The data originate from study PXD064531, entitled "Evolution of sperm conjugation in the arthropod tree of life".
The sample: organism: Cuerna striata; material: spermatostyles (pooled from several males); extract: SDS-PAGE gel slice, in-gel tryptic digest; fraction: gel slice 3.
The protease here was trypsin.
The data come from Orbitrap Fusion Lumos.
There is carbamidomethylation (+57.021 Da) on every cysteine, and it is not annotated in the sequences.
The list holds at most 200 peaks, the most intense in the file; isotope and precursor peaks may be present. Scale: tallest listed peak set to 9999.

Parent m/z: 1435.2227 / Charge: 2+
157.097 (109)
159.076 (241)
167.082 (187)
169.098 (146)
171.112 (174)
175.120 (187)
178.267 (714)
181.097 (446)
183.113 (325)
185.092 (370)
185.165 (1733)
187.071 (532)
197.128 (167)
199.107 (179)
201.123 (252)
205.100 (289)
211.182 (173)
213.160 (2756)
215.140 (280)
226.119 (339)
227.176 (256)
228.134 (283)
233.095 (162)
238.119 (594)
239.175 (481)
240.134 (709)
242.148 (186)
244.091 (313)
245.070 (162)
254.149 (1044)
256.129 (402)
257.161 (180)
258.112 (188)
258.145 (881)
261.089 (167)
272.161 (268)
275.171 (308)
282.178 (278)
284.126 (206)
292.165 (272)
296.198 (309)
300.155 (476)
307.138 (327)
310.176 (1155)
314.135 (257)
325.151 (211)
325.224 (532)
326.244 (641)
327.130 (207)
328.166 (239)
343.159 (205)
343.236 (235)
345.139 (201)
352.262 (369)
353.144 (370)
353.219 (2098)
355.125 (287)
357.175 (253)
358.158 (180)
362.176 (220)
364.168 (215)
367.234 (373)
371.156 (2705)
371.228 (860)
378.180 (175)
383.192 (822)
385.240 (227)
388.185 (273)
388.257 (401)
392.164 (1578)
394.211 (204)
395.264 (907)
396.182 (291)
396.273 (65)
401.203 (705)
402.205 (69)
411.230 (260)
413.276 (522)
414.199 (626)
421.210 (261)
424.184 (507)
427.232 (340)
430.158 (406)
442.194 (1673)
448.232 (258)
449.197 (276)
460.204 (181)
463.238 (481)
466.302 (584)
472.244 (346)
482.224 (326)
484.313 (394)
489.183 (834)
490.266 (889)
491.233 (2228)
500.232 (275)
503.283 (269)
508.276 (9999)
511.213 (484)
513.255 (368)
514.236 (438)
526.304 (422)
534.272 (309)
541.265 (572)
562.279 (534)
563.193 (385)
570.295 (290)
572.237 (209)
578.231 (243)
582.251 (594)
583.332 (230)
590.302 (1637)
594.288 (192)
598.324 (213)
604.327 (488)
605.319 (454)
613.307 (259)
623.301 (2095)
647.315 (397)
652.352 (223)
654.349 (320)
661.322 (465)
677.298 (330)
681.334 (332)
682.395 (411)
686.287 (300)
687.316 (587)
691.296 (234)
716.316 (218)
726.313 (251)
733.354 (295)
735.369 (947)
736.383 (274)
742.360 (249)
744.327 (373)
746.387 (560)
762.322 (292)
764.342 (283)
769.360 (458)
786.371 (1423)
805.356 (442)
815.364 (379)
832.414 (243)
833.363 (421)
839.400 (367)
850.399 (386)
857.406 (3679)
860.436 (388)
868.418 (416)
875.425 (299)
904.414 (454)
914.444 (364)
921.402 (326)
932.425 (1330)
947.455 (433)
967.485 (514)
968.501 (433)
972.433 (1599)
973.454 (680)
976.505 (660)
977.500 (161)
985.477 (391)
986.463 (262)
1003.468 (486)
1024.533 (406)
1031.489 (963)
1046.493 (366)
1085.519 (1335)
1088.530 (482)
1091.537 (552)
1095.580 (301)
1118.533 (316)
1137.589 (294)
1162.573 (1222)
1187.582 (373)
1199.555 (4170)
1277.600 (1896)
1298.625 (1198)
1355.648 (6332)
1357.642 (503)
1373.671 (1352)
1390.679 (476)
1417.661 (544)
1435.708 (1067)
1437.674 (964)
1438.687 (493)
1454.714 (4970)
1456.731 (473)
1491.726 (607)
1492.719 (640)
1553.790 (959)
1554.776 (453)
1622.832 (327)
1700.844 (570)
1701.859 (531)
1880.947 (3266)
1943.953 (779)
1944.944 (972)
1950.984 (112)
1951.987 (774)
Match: VIISAPSADAPM[Oxidation]FVVGVNLDAYDPTYK - almost certain, 99%
Modified residues: oxidation on M12 | Elemental formula: C131H201N29O41S | Monoisotopic mass: 2868.4255 Da | Explained intensity: 54% | Bond coverage: 18 of 26 | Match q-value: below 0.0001 | Protein match: Glyceraldehyde-3-phosphate dehydrogenase (g.26756, A0A1B6H4I5) | Protein positions: 101-127 | Order not shown by the fragments: V1-I2, P6-M12, Y26-K27
Peak labels: int(VG) (157.097) | int(SA) (159.076) | int(PS-H2O) (167.082) | int(AP) (169.098) | int(PT-CO) (171.112) | int(PT-H2O) (181.097) | int(IS-H2O) (183.113) | int(PS) (185.092) | a2 (185.165) | int(AD) (187.071) | int(PT) (199.107) | int(IS) (201.123) | b2 (213.160) | int(II) (227.176) | int(NL) (228.134) | int(SAP-H2O) (238.119) | int(ISA-H2O) (254.149) | int(SAP) (256.129) | int(ISA) (272.161) | int(DAP) (284.126) | y2-H2O (292.165) | int(LDA) (300.155) | y2 (310.176) | int(DPT) (314.135) | b3 (326.244) | int(NLD) (343.159) | int(SADA) (345.139) | int(PSAD) (371.156) | int(PM[Oxidation]F) (392.164) | b4-H2O (395.264) | y3 (411.230) | b4 (413.276) | int(NLDA) (414.199) | int(PSADA) (442.194) | b5-H2O (466.302) | b5 (484.313) | y4-H2O (490.266) | int(PM[Oxidation]FV) (491.233) | y4 (508.276) | int(PM[Oxidation]FVV) (590.302) | y5 (623.301) | y6 (786.371) | y7-H2O (839.400) | y7 (857.406) | y8 (972.433) | y9 (1085.519) | y10 (1199.555) | y11 (1298.625) | y12 (1355.648) | y13-NH3 (1437.674) | y13-NH3 isotope (1438.687) | y13 (1454.714) | y14 (1553.790) | y15 (1700.844) | y15 isotope (1701.859) | y17-CH4SO (1880.947) | y18-CH4SO (1951.987)